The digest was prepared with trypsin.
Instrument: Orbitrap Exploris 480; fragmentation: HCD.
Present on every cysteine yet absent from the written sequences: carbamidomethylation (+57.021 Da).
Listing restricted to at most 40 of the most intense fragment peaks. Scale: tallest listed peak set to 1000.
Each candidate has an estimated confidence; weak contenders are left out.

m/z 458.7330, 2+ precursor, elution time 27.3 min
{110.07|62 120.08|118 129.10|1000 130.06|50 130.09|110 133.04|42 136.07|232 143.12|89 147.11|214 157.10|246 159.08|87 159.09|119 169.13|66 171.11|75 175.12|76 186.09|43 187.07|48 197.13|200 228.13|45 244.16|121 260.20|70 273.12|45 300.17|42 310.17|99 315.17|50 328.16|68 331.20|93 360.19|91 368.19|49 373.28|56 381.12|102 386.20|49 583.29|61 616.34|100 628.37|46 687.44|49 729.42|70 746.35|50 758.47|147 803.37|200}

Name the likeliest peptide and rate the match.
LGYCLYK, 95%

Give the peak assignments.
129.10 y1-H2O, 130.09 y1-NH3, 133.04 immonium C(cam), 136.07 immonium Y, 143.12 a2, 147.11 y1, 171.11 b2, 310.17 y2, 381.12 int(GYC), 583.29 y4, 746.35 y5, 803.37 y6

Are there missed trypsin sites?
There are none.

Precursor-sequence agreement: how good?
The error is -1.1 ppm, given a calculated m/z of 458.7335.

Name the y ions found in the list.
y1, y2, y4, y5 and y6.